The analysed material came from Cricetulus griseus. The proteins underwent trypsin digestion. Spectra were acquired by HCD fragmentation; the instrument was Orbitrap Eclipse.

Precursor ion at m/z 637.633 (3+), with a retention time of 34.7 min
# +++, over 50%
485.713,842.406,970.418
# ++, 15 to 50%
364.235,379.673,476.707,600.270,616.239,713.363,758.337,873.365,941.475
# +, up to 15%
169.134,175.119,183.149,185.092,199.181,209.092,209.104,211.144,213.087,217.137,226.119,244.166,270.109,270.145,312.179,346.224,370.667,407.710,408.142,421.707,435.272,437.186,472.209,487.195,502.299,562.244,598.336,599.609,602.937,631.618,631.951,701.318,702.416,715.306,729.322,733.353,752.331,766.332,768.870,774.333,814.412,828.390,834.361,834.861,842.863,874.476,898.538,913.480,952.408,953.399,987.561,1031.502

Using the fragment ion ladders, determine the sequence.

Precursor record: m/z 637.633 | charge 3+ | neutral mass 1909.877 Da.

Starting from water plus a proton (19.018), the y series reads from the C-terminus:
y1 175.119: +156.101 = R
y2 312.179: +137.060 = H
y3 472.209: +160.030 = C(+57.02)
y4 600.270: +128.061 = Q
y5 701.318: +101.048 = T
y6 758.337: +57.019 = G
y7 873.365: +115.028 = D
y8 970.418: +97.053 = P
What is left from the last y ion to MH+: 940.47 = a gap (residues unknown)

The b series is read from the N-terminus and starts from a proton (1.007):
b? 364.235: +363.228 = a gap (residues unknown)
b? 435.272: +71.037 = A
b? 598.336: +163.064 = Y
b? 713.363: +115.027 = D
b? 842.406: +129.043 = E
b? 941.475: +99.069 = V

Partial sequence: [363.228]AYDEVPDGTQC[Carbamidomethyl]HR.

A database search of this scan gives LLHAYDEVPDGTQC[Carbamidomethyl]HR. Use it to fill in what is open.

363.228 Da is LLH, whose residues add up to 363.227.
Its calculated mass is 1909.874 Da, and the precursor gives 1909.877.

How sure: confident, 99%
Peaks accounted for:
970.418  y8
485.713  y8²⁺
842.406  b7
758.337  y6
873.365  y7
941.475  b8
364.235  b3
379.673  y6²⁺
600.270  y4
476.707  y8-H2O²⁺
713.363  b6
562.244  y14³⁺
435.272  b4
213.087  internal-PD
472.209  y3
175.119  y1
209.104  internal-HA
952.408  y8-H2O
814.412  a7
913.480  a8
701.318  y5
953.399  y8-NH3
598.336  b5
270.109  internal-PDG
421.707  b7²⁺
312.179  y2
487.195  internal-HAYD
437.186  y7²⁺
370.667  y6-H2O²⁺
199.181  a2
842.863  y14²⁺
346.224  b3-H2O
408.142  internal-YDE
774.333  y13²⁺
185.092  internal-PD-CO